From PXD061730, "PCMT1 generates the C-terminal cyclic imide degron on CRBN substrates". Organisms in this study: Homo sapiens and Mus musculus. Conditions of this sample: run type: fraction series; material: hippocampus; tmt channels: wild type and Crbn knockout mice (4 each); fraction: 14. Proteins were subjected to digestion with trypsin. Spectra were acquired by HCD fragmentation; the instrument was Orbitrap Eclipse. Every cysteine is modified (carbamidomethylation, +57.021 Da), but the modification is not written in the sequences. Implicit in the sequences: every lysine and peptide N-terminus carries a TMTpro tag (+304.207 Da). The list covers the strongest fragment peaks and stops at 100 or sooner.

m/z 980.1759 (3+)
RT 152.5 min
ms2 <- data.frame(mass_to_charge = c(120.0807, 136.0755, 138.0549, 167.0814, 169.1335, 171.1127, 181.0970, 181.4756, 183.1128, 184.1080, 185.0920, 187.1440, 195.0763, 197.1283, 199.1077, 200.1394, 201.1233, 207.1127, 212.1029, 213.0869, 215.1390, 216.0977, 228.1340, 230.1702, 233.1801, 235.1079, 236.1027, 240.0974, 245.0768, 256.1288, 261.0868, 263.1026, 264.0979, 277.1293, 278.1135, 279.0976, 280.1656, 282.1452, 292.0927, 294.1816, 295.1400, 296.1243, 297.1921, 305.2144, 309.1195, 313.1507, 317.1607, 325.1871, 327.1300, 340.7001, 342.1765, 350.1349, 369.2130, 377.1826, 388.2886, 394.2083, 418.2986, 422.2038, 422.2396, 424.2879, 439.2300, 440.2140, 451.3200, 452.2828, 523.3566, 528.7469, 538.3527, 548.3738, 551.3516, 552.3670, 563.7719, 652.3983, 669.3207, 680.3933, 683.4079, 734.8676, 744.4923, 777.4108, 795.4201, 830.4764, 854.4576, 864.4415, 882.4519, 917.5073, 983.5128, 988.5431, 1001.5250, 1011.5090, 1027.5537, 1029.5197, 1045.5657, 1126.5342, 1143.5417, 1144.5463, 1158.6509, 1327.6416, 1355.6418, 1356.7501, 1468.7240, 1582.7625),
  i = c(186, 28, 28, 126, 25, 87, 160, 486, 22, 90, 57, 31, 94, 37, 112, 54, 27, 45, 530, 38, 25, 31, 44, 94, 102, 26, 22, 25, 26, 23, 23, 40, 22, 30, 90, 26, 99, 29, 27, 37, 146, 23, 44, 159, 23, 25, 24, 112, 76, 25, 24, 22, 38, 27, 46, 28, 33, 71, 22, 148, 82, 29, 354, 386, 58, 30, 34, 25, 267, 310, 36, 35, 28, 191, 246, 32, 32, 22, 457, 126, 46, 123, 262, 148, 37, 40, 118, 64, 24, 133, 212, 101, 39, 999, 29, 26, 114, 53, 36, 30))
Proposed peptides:
* FVEDSFDPNINPTIGASFMTK (confidence 99%)
Modified residues: only the fixed ones
Calculated monoisotopic mass: 2937.5079 Da
Precursor mass error: -0.7 ppm
Intensity explained: 78%
Cleavages seen: 18 of 20
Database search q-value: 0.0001
Observed mass: 2937.506 Da
Order not shown by the fragments: P8-N9, P12-T13
Annotated peaks: 451.3200 y1 +K | 552.3670 y2 +T | 683.4079 y3 +M | 830.4764 y4 +F | 917.5073 y5 +S | 988.5431 y6 +A | 1045.5657 y7 +G | 1158.6509 y8 +I | 1356.7501 y10 +PT | 452.2828 b1 +F | 551.3516 b2 +V | 680.3933 b3 +E | 795.4201 b4 +D | 882.4519 b5 +S | 1029.5197 b6 +F | 1144.5463 b7 +D | 1355.6418 b9 +PN | 1468.7240 b10 +I | 1582.7625 b11 +N | 1027.5537 y7-H2O | 777.4108 b4-H2O | 864.4415 b5-H2O | 1011.5090 b6-H2O | 1126.5342 b7-H2O | 424.2879 a1 | 523.3566 a2 | 652.3983 a3 | 854.4576 a5 | 1001.5250 a6 | 1327.6416 a9 | 171.1127 int(IG) | 181.0970 int(PT-H2O) | 184.1080 int(PN-CO) | 185.0920 int(DP-CO) | 187.1440 int(TI-CO) | 197.1283 int(TI-H2O) | 199.1077 int(PT) | 200.1394 int(NI-CO) | 207.1127 int(SF-CO) | 212.1029 int(PN) | 213.0869 int(DP) | 215.1390 int(TI) | 216.0977 int(GAS) | 228.1340 int(NI) | 235.1079 int(SF) | 245.0768 int(ED) | 263.1026 int(FD) | 295.1400 int(NPT-H2O) | 313.1507 int(NPT) | 325.1871 int(PNI) | 327.1300 int(DPN) | 342.1765 int(NIN) | 350.1349 int(DSF) | 369.2130 int(PTIG) | 439.2300 int(PNIN) | 440.2140 int(DPNI) | 120.0807 imm F | 305.2144 cleaved tag